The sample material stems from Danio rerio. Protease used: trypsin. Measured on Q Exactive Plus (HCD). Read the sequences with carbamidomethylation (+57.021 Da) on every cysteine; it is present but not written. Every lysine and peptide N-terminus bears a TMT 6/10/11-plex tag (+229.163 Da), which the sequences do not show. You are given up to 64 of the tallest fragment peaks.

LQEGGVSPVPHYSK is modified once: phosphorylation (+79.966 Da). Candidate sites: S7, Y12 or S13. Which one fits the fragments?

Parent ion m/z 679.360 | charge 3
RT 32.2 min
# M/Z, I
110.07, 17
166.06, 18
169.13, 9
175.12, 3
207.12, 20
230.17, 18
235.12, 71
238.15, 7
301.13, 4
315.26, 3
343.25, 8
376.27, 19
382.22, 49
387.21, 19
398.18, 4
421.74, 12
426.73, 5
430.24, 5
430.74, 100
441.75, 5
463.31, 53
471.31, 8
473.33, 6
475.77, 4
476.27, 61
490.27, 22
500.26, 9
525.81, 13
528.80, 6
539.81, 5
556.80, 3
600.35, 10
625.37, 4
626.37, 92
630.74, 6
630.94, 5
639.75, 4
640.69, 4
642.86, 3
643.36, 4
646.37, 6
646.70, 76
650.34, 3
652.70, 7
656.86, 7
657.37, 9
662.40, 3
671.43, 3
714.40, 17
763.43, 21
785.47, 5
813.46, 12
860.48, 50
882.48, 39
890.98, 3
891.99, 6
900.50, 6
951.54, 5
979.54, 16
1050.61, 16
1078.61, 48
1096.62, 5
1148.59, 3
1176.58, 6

The assignment to S7 agrees with y5^2 at 430.74, y3 at 626.37 and y5 at 860.48, while the assignment to Y12 does not. Looking at y5^2 at 430.74, y2 at 463.31 and y3 at 626.37, the match is with S7, not with S13. Site: S7. Peptide: LQEGGVS(+79.97)PVPHYSK.

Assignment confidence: 99%
Labelled peaks:
y5^2: 430.74
y3: 626.37
parent-98^3: 646.70
internal-PH: 235.12
y2: 463.31
y5: 860.48
y4^2: 382.22
b9-98: 1078.61
b7-98: 882.48
y4: 763.43
internal-PH-28: 207.12
y1: 376.27
whole tag: 230.17
b5: 714.40
H immonium: 110.07
b8-98: 979.54
b6: 813.46
y5-18^2: 421.74
b3: 600.35
b4: 657.37
b2: 471.31
b1: 343.25
b11-98^2: 656.86
y7^2: 528.80
b9: 1176.58
a6: 785.47
internal-PHY: 398.18
internal-HY: 301.13
a9: 1148.59
a1: 315.26